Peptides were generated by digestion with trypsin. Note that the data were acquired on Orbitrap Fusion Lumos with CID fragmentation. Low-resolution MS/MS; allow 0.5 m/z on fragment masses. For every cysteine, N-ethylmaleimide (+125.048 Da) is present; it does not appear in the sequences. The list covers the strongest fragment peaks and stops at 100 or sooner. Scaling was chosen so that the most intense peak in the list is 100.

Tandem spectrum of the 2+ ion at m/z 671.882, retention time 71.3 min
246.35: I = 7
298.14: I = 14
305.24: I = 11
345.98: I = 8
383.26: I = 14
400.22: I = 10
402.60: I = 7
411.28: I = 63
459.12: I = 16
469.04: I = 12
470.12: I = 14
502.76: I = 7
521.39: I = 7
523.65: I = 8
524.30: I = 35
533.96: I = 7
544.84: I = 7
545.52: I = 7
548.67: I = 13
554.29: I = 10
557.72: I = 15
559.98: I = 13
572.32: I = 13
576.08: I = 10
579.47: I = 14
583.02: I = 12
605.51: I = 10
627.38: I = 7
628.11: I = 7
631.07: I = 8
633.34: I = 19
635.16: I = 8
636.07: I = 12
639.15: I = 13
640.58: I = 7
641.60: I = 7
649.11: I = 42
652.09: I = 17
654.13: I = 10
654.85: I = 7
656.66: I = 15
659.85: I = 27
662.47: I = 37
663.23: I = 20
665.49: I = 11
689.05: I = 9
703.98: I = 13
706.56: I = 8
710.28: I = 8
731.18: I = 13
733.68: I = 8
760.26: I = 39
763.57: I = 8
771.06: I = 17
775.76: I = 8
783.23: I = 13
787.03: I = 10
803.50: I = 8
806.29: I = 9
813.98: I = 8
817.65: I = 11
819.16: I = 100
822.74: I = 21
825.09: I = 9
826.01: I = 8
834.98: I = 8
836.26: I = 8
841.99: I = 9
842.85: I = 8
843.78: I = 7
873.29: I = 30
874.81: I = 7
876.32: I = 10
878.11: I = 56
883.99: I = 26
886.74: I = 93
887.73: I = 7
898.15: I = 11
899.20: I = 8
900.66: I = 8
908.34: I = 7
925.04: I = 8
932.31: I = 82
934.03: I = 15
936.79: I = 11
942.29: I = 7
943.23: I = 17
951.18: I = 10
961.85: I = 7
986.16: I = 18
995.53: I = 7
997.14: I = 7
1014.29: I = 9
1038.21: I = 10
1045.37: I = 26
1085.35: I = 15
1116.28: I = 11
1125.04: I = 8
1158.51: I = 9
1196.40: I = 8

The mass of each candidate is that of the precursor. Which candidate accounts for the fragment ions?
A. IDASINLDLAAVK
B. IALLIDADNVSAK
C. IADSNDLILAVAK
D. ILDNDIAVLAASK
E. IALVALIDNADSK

The answer is B. b and y ions matched: 5 for A, 17 for B, 4 for C, 6 for D and 8 for E.

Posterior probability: 99%
Marked peaks: 305.24 y(3) | 633.34 y(6) | 819.16 y(8) | 932.31 y(9) | 1045.37 y(10) | 1158.51 y(11) | 298.14 b(3) | 411.28 b(4) | 524.30 b(5) | 639.15 b(6) | 710.28 b(7) | 1196.40 b(12) | 383.26 a(4) | 662.47 precursor-H2O++